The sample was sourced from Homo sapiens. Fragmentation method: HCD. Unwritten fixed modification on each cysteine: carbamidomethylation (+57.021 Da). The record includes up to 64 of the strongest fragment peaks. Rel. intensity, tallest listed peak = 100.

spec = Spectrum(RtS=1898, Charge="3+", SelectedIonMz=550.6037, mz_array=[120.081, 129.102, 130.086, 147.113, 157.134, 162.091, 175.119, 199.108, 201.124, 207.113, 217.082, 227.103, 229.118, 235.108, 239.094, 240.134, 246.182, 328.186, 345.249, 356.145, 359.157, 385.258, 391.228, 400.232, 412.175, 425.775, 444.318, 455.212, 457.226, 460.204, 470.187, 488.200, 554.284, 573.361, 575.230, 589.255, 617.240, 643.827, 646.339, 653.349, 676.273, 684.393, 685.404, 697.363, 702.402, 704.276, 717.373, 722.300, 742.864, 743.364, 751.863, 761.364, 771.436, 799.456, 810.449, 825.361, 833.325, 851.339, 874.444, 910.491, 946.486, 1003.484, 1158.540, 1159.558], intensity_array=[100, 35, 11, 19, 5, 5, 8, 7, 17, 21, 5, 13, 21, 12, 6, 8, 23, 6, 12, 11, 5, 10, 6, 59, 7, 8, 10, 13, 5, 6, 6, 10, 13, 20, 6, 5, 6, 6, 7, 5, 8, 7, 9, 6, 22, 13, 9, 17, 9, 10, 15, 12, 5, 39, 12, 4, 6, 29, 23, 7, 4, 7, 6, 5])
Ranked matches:
1. FSEKDDEPEEVVVK: 0.99
Mods: none; Calculated mass: 1648.7832 Da; Error: +3.7 ppm; Share of listed intensity explained: 75%; Protein: DNA excision repair protein ERCC-6-like (ERCC6L, Q2NKX8); Residues: 1003-1016; Species: Homo sapiens; Residues the ladder does not order: K4-D6
What each peak is:
120.081 → Imm-F
129.102 → y1-H2O
130.086 → y1-NH3
147.113 → y1
199.108 → int. EP-CO
201.124 → int. EV-CO
207.113 → a2
217.082 → int. SE
227.103 → int. EP
229.118 → int. EV
235.108 → b2
246.182 → y2
328.186 → int. EVV
345.249 → y3
356.145 → int. EPE
359.157 → int. KDD
391.228 → y7-H2O^2+
400.232 → y7^2+
444.318 → y4
455.212 → int. PEEV
457.226 → int. EEVV
460.204 → int. SEKD
488.200 → int. EKDD
554.284 → int. PEEVV
573.361 → y5
643.827 → y11^2+
653.349 → int. PEEVVV
684.393 → y6-H2O
702.402 → y6
722.300 → b6
742.864 → y13-H2O^2+
743.364 → y13-H2O^2+ 13C
751.863 → y13^2+
799.456 → y7
833.325 → b7-H2O
851.339 → b7
910.491 → y8-H2O